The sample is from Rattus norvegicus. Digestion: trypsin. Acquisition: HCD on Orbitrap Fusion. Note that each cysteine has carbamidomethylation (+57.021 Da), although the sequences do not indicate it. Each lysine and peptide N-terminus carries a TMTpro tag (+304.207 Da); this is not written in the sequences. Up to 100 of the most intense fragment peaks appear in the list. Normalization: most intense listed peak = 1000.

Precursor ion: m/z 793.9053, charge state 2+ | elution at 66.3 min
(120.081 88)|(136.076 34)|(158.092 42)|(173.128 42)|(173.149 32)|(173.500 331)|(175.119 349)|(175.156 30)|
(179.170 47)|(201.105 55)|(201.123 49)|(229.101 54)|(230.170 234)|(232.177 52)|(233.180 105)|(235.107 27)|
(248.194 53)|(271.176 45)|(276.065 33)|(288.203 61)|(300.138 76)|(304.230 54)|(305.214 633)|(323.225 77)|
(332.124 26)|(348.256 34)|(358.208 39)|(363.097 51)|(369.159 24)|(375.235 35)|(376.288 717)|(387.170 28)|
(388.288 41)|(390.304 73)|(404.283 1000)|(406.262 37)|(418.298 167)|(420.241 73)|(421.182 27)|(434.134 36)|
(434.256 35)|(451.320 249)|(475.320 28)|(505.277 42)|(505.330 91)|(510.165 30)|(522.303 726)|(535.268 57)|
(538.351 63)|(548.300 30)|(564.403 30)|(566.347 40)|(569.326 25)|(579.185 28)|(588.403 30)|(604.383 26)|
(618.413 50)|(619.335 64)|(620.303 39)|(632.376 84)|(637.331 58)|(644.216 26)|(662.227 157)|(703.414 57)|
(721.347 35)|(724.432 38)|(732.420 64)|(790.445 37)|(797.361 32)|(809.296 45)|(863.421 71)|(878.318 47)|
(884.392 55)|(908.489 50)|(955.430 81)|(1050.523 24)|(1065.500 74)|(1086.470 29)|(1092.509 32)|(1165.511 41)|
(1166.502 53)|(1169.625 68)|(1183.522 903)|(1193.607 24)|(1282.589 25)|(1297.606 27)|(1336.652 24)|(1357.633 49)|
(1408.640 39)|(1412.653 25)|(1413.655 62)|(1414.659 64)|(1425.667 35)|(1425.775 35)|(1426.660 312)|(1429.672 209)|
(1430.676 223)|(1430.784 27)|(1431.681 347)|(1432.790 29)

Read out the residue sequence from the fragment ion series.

Charge 2+ and m/z 793.9053 put the neutral mass of the precursor at 1585.796 Da.

With water plus a proton (19.018) as the starting point, the y ladder from the C-terminus reads:
y1 175.119: +156.101 = R
y2 288.203: +113.084 = L/I
y3 375.235: +87.032 = S
y4 522.303: +147.068 = F
y5 637.331: +115.028 = D
y6 797.361: +160.030 = C(+57.02)
y7 884.392: +87.031 = S
y8 955.430: +71.038 = A
y9 1086.470: +131.040 = M
y10 1183.522: +97.052 = P
From the last y ion up to MH+: 403.28 = V with the terminal +304.21

Beginning at a proton (1.007), read the b ions from the N-terminus:
b1 404.283: +403.276 = V with the terminal +304.21
b3 632.376: +228.093 = possibly D + L/I, or E + V, or M + P, or N + N (order not shown)
b4 703.414: +71.038 = A
b5 790.445: +87.031 = S
b7 1065.500: +275.055 = possibly C(+57.02) + D (order not shown)

For the matched peptide, VPMASCDFSIR, the calculated mass is 1585.792 Da. Telling L from I takes more than these masses.

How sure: 99%
Labelled peaks: 404.283 b_1; 1183.522 y_10; 522.303 y_4; 376.288 a_1; 305.214 intact tag; 175.119 y_1; 662.227 internal PMASCD; 120.081 imm F; 632.376 b_3; 955.430 y_8; 300.138 internal PMA; 1065.500 b_7; 288.203 y_2; 637.331 y_5; 703.414 b_4; 884.392 y_7; 201.105 internal PM-CO; 229.101 internal PM; 1166.502 y_10-NH3; 363.097 internal SCD; 201.123 internal SI; 271.176 y_2-NH3; 505.277 y_4-NH3; 173.128 internal SI-CO; 158.092 y_1-NH3; 1165.511 y_10-H2O; 358.208 y_3-NH3; 620.303 y_5-NH3; 790.445 b_5; 434.134 internal ASCD; 375.235 y_3; 276.065 internal CD; 797.361 y_6; 510.165 internal SCDF; 1086.470 y_9; 387.170 internal PMAS; 235.107 internal FS; 604.383 a_3